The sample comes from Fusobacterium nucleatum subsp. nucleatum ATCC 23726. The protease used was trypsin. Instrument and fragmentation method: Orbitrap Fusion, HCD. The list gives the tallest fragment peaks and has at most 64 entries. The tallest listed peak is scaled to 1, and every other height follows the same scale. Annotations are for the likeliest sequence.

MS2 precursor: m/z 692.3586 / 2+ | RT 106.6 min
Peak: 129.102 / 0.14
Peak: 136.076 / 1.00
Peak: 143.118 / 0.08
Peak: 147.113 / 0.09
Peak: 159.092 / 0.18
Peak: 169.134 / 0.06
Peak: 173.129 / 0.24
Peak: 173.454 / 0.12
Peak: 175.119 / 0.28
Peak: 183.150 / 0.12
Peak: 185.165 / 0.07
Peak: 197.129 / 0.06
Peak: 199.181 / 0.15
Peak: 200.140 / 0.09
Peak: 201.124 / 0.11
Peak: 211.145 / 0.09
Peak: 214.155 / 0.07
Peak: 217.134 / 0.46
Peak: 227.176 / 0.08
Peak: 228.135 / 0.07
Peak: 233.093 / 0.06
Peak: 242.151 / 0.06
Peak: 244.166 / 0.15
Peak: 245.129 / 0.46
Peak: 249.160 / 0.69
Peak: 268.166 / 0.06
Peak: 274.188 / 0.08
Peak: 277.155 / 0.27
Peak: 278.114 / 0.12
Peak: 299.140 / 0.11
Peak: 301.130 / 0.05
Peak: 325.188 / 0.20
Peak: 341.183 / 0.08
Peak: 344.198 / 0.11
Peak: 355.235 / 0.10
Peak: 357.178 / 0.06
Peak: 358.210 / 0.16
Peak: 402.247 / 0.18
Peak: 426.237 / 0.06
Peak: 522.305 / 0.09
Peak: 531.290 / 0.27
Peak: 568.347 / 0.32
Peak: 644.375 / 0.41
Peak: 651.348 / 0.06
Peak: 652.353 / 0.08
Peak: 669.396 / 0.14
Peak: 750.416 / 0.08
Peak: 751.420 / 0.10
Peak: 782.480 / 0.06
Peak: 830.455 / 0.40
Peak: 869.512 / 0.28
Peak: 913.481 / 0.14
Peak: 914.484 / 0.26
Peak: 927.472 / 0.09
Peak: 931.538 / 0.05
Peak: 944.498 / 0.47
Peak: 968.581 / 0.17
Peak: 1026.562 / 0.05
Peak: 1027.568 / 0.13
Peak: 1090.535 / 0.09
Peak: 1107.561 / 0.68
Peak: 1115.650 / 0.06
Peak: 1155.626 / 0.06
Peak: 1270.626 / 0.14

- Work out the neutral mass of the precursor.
  Take the m/z, subtract 1.00728, multiply what remains by 2, and you get 1382.703 Da.

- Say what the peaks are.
  Y immonium at 136.076; a2 at 249.160; y8 at 1107.561; y7 at 944.498; y5 at 644.375; y6 at 830.455; y1 at 175.119; b2 at 277.155; y4 at 531.290; W immonium at 159.092; y3 at 402.247; y9 at 1270.626; int. YN at 278.114; y7-NH3 at 927.472; y8-NH3 at 1090.535; int. NI-CO at 200.140; int. NI at 228.135; int. LEN at 357.178; int. NW at 301.130

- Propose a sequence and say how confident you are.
  IYYNWLENIR, probability 0.99
Probably co-isolated: LLQIYVEAIYR (2+, m/z 690.90): b2 at 227.176; b3 at 355.235; y4 at 522.305; y5 at 651.348; y6 at 750.416; y7 at 913.481; y8 at 1026.562